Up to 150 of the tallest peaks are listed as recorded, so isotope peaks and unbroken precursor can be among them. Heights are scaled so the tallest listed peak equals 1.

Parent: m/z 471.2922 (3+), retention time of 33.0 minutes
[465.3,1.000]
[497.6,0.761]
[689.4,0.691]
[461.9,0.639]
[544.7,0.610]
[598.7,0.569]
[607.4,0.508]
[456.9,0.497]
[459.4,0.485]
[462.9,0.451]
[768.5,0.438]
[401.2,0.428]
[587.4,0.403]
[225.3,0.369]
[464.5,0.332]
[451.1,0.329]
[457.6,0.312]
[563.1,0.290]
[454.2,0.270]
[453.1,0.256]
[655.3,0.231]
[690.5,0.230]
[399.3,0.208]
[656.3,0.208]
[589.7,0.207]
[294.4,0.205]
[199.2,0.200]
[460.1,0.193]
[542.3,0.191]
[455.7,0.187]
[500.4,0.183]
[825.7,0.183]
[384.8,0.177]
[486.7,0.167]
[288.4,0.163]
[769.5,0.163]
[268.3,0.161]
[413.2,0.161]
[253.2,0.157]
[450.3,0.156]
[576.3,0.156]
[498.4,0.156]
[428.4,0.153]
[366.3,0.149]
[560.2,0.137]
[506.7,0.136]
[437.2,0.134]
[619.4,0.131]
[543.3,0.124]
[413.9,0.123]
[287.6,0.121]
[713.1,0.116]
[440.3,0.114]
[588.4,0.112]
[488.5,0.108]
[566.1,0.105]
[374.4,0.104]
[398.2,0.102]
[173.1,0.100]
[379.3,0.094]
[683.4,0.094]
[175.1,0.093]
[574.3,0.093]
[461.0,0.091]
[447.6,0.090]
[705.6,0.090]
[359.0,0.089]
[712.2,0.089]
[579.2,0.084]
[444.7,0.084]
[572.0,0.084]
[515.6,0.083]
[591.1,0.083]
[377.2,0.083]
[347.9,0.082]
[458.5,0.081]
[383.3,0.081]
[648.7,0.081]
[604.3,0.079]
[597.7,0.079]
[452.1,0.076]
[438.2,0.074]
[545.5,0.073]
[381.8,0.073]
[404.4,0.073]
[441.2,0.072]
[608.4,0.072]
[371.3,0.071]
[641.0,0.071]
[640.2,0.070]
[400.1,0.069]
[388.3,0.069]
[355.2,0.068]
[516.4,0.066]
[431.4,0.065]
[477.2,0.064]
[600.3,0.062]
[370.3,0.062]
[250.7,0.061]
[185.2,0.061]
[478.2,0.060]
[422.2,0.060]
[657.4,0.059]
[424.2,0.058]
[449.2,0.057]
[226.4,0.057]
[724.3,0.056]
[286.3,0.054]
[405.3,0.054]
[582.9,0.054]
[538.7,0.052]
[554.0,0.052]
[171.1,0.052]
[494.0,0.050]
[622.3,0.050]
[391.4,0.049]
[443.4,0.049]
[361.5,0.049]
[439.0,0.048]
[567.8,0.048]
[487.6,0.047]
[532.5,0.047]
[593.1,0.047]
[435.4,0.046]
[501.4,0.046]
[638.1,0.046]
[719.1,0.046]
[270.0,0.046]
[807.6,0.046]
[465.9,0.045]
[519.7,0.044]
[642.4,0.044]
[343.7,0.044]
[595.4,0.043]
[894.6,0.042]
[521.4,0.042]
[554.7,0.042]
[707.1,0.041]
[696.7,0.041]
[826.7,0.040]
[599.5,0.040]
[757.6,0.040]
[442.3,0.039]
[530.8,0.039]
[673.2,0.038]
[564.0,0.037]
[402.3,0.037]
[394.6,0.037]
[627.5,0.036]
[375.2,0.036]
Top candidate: VVALGGGTGLSVILR
Conf.: confident, 99%
Elemental formula: C63H114N18O18
Bonds covered: 10 of 14
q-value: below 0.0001
Measured neutral mass: 1410.855 Da
Fragment matches:
465.3: p-H2O+++
497.6: b12-H2O++ or b6
607.4: y13++
456.9: b11++
401.2: y3
587.4: y5
563.1: b13++ or y12-H2O++
655.3: b8
199.2: b2
500.4: y4
288.4: y2
413.2: b10++
619.4: b14++
440.3: b5
588.4: y5 M+1
379.3: y7++
175.1: y1
572.0: y12++
515.6: y11++
383.3: b4 or y3-H2O
501.4: y4 M+1
757.6: y7
402.3: y3 M+1

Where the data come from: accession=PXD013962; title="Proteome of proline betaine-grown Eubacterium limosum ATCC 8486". The sample under study is from Eubacterium limosum. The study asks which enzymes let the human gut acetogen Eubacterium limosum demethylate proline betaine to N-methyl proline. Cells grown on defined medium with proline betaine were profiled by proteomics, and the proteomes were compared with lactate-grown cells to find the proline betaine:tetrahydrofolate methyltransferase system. Conditions of this sample: strain: ATCC 8486; material: cells; medium: defined medium with 50 mM proline betaine; treatment: growth substrate proline betaine. The peptides come from proteins digested with trypsin. MS used: Orbitrap Fusion. Fragment tolerance: 0.5 m/z.